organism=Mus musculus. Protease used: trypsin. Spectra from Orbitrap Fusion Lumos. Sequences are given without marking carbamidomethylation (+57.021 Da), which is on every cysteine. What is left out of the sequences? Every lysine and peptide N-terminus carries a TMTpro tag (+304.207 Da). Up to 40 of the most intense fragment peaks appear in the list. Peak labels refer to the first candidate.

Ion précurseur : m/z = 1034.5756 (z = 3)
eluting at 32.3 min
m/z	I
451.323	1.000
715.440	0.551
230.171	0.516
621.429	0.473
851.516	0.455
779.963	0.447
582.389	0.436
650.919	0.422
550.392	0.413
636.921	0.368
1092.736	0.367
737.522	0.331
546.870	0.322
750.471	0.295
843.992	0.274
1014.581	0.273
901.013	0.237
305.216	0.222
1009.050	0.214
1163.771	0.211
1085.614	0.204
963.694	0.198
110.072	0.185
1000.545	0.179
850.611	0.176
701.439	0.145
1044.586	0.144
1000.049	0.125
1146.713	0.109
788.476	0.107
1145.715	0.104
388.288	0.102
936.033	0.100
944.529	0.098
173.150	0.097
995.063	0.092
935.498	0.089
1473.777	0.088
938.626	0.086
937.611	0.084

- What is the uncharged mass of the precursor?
  3100.705 Da, i.e. (m/z − 1.00728) × 3.

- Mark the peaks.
  451.323 = y1 +K, 550.392 = y2 +V, 621.429 = y3 +A, 750.471 = y4 +E, 851.516 = y5 +T, 1014.581 = y6 +Y, 1085.614 = y7 +A, 737.522 = b1 +K, 850.611 = b2 +L, 963.694 = b3 +L, 1092.736 = b4 +E, 546.870 = b4^2, 1163.771 = b5 +A, 582.389 = b5^2, 650.919 = b6^2 +H, 715.440 = b7^2 +E, 779.963 = b8^2 +E, 843.992 = b9^2 +Q, 901.013 = b10^2 +N, 944.529 = b11^2 +S, 1009.050 = b12^2 +E, 1000.049 = b12-H2O^2, 1000.545 = b12-NH3^2, 110.072 = imm H, 305.216 = cleaved tag

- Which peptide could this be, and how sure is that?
  - KLLEAHEEQNSEAYTEAVK (prob. 99%)

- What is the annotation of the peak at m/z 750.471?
  The signal at m/z 750.471 corresponds to y4, namely the last 4 residues (EAVK), charge 1+.